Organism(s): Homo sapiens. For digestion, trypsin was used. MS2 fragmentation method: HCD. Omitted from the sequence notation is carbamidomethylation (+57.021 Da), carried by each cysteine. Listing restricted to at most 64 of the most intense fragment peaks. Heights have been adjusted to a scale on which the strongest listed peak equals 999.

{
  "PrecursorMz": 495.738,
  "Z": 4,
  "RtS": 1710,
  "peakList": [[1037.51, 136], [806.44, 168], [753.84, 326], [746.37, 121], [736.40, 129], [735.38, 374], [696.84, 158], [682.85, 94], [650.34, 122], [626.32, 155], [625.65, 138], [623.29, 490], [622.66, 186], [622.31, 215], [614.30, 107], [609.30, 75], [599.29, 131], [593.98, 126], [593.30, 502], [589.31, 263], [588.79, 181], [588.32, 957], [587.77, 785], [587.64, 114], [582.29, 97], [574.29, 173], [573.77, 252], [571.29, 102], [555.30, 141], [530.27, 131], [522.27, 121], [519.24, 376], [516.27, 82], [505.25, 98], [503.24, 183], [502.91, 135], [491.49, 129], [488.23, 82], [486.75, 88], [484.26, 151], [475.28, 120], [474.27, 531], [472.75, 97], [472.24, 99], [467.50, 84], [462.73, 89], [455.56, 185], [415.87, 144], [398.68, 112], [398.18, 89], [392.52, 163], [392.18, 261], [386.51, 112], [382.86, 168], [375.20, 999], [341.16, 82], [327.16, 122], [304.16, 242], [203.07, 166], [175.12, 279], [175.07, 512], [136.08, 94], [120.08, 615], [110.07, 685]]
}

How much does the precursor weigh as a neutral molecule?
The expression (m/z − 1.00728) × 4 evaluates to 1978.923 Da.

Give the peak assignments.
y1 = 175.12, y2 = 304.16, y3 = 375.20, y4 = 474.27, y5 = 588.32, y6 = 735.38, y8(2+) = 472.24, y10(2+) = 593.30, y11(2+) = 650.34, y16(3+) = 622.31, b2 = 203.07, b6(2+) = 341.16, b7(2+) = 398.18, b9(2+) = 519.24, b10(2+) = 587.77, b10(3+) = 392.18, b11(2+) = 623.29, b11(3+) = 415.87, b13(2+) = 753.84, b13(3+) = 502.91, y5-NH3 = 571.29, a2 = 175.07, prec-NH3(4+) = 491.49, imm H = 110.07, imm F = 120.08, b13(3+)+i = 503.24

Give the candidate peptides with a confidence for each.
DSNARHNLEHAFNVAER
How sure: 0.99